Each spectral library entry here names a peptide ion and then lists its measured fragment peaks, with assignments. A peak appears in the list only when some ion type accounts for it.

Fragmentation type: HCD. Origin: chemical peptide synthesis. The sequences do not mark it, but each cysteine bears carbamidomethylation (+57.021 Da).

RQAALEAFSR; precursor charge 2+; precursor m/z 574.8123
112.0872 13 imm. R-NH3
120.0810 29 imm. F
157.1087 24 y1-H2O+
158.0926 13 y1-NH3+
175.1191 34 y1+
185.1282 1 internal AL
200.1030 2 internal QA
201.0871 2 internal EA
207.1124 2 internal FS-CO
235.1076 3 internal FS
243.1337 3 internal LE
245.1246 19 y2-NH3+
257.1717 2 a2+
262.1509 5 y2+
268.1405 8 b2-NH3+
271.1402 2 internal QAA
285.1674 3 b2+
306.1449 1 internal AFS
314.1711 3 internal ALE
326.6748 1 b6-NH3++
328.2095 2 a3+
335.1881 3 b6++
339.1777 1 b3-NH3+
370.7065 2 b7++
385.2077 2 internal AALE
392.1933 7 y3-NH3+
399.2464 2 a4+
409.2204 3 y3+
410.2155 3 b4-NH3+
427.2430 6 b4+
463.2310 3 y4-NH3+
480.2570 24 y4+
487.7568 3 b9++
512.3314 4 a5+
523.3015 4 b5-NH3+
540.3265 9 b5+
565.8075 15 parent-H2O++
566.3000 100 parent-NH3++
609.3000 5 y5+
641.3735 8 a6+
652.3425 11 b6-NH3+
669.3688 30 b6+
712.4107 6 a7+
722.3857 5 y6+
723.3801 9 b7-NH3+
740.4054 22 b7+
793.4209 7 y7+
859.4797 9 a8+
864.4591 17 y8+
870.4470 2 b8-NH3+
887.4745 7 b8+
946.5116 6 a9+
956.4948 2 b9-H2O+
957.4850 2 b9-NH3+
974.5071 7 b9+
975.4956 7 y9-NH3+
992.5179 18 y9+
Assignment confidence: 99%

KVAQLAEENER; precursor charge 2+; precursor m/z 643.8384
101.1071 4 a1+
175.1192 8 y1+
200.1025 5 internal AQ
200.1753 1 a2+
210.1601 4 b2-H2O+
211.1439 3 b2-NH3+
228.1705 15 b2+
242.1502 2 internal QL
271.2123 2 a3+
281.1972 2 b3-H2O+
282.1803 1 b3-NH3+
299.1705 4 internal VAQ
299.2082 10 b3+
304.1618 2 y2+
313.1878 5 internal AQL
409.2551 1 b4-H2O+
410.2389 7 b4-NH3+
418.2028 8 y3+
427.2677 4 b4+
494.7413 2 y8++
512.3544 6 a5+
521.7500 2 y9-NH3++
523.3260 5 b5-NH3+
530.2574 2 y9++
540.3522 14 b5+
547.2475 11 y4+
583.3962 2 a6+
594.3646 2 b6-NH3+
611.3854 7 b6+
634.8367 12 parent-H2O++
635.3284 54 parent-NH3++
676.2886 19 y5+
740.4336 4 b7+
747.3273 60 y6+
860.4113 40 y7+
869.4756 3 b8+
970.4564 2 y8-H2O+
971.4457 5 y8-NH3+
988.4693 25 y8+
1042.4830 2 y9-NH3+
1059.5071 100 y9+
1112.5612 3 b10+
1158.5740 31 y10+
Assignment confidence: 99%

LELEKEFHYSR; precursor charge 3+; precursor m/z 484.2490
102.0548 2 imm. E
110.0714 10 imm. H
112.0867 2 imm. R-NH3
120.0810 10 imm. F
136.0759 7 imm. Y
158.0919 2 y1-NH3+
175.1190 14 y1+
215.1390 100 a2+
223.1078 2 internal YS-CO
225.1235 6 b2-H2O+
240.1343 24 internal EK-H2O
243.1339 60 b2+
245.1237 2 y2-NH3+
251.1020 2 internal YS
258.1438 7 internal EK
262.1507 14 y2+
281.6399 9 y4++
285.1344 6 internal FH
301.1291 4 internal HY
369.1770 5 internal EKE-H2O
387.1891 4 internal EKE
396.1655 2 internal EFH-H2O
407.2029 2 y3-H2O+
408.1870 4 y3-NH3+
410.6904 5 y6-H2O++
414.1765 6 internal EFH
419.6960 2 y6++
425.2142 37 y3+
448.2011 3 internal FHY
474.7383 2 y7-H2O++
475.2281 5 y7-NH3++
500.2725 4 internal ELEK
539.2592 14 y8-H2O++
542.2717 3 internal KEFH
545.2483 4 y4-NH3+
548.2629 8 y8++
562.2727 33 y4+
604.8061 7 y9++
660.3230 8 y10-H2O++
669.3246 3 y10++
691.3359 2 y5-H2O+
692.3183 2 y5-NH3+
709.3419 48 y5+
820.3697 5 y6-H2O+
821.3630 4 y6-NH3+
838.3838 46 y6+
966.4808 19 y7+
1095.5214 10 y8+
Assignment confidence: 99%